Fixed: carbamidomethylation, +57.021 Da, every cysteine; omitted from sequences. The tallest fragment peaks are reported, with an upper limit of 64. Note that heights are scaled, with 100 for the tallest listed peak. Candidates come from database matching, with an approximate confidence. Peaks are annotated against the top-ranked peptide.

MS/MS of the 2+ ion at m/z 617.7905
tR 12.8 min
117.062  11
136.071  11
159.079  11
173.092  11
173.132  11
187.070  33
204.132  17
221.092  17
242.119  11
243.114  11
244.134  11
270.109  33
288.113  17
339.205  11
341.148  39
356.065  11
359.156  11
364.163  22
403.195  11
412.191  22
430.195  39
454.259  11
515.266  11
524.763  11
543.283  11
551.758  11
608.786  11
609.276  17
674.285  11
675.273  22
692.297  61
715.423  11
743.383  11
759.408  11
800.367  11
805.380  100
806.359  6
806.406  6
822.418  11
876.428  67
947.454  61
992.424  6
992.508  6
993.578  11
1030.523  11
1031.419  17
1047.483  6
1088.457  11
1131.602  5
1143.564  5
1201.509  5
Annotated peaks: 204.132 = y2 +GK; 364.163 = y3 +C; 692.297 = y6 +QEA; 805.380 = y7 +L; 403.195 = y7^2; 876.428 = y8 +A; 947.454 = y9 +A; 524.763 = y10^2 +T; 187.070 = b2 +DA; 288.113 = b3 +T; 359.156 = b4 +A; 430.195 = b5 +A; 800.367 = b8 +LQE; 1088.457 = b11 +ACG; 674.285 = y6-H2O; 675.273 = y6-NH3; 551.758 = y11-NH3^2; 270.109 = b3-H2O; 341.148 = b4-H2O; 159.079 = a2; 608.786 = p-H2O^2; 609.276 = p-NH3^2; 173.092 = int. AT
Call: DATAALQEACGK
Estimated confidence: 0.99
Mods: only the fixed ones
Molecular formula: C49H83N15O20S
Calculated mass: 1233.5660 Da
Precursor mass error: +0.4 ppm
Matched intensity: 69%
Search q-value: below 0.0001
Precursor neutral mass: 1233.566 Da

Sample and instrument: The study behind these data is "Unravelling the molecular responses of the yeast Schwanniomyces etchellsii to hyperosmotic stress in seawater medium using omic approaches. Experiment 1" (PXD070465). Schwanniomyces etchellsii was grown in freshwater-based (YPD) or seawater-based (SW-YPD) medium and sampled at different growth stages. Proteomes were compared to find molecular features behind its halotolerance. Experimental condition: organism: Schwanniomyces etchellsii; strain: CECT 11406; material: yeast cells. Protease: trypsin. MS/MS acquired on TripleTOF 6600+.